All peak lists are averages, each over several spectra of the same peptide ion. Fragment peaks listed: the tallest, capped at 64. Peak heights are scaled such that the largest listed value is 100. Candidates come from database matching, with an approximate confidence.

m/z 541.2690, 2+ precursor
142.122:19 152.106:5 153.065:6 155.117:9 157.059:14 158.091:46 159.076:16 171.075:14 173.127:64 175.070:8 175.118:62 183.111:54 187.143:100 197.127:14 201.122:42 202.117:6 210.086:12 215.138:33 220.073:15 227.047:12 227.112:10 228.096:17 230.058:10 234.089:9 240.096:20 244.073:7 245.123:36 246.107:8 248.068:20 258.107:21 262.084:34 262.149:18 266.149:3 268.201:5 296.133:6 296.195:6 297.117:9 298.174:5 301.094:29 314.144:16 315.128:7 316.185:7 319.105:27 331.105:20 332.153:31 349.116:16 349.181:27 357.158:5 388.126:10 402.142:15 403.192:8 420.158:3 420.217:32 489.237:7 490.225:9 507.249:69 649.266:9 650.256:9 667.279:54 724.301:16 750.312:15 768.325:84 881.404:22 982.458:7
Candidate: VTITC[Carbamidomethyl]SASSR, high, 99%
Chemical formula: C42H76N14O17S | Bond coverage: 9 of 9 | Residues whose order the peaks leave open: none
Peak assignments: 175.12 is y1, 262.15 is y2, 349.18 is y3, 420.22 is y4, 507.25 is y5, 667.28 is y6, 768.33 is y7, 881.40 is y8, 982.46 is y9, 201.12 is b2, 158.09 is y1-NH3, 245.12 is y2-NH3, 332.15 is y3-NH3, 403.19 is y4-NH3, 489.24 is y5-H2O, 490.23 is y5-NH3, 649.27 is y6-H2O, 650.26 is y6-NH3, 750.31 is y7-H2O, 183.11 is b2-H2O, 296.20 is b3-H2O, 173.13 is a2, 157.06 is internal SS-H2O, 159.08 is internal SA, 175.07 is internal SS, 187.14 is internal TI-CO, 197.13 is internal TI-H2O, 215.14 is internal TI, 220.07 is internal C[Carbamidomethyl]S-CO, 228.10 is internal SAS-H2O, 230.06 is internal C[Carbamidomethyl]S-H2O, 234.09 is internal TC[Carbamidomethyl]-CO, 244.07 is internal TC[Carbamidomethyl]-H2O, 246.11 is internal SAS, 248.07 is internal C[Carbamidomethyl]S, 262.08 is internal TC[Carbamidomethyl], 298.17 is internal TIT-H2O, 301.09 is internal C[Carbamidomethyl]SA-H2O, 316.19 is internal TIT, 319.11 is internal C[Carbamidomethyl]SA, 331.11 is internal TC[Carbamidomethyl]S-H2O, 349.12 is internal TC[Carbamidomethyl]S, 420.16 is internal TC[Carbamidomethyl]SA

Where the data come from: Fragmentation type: HCD.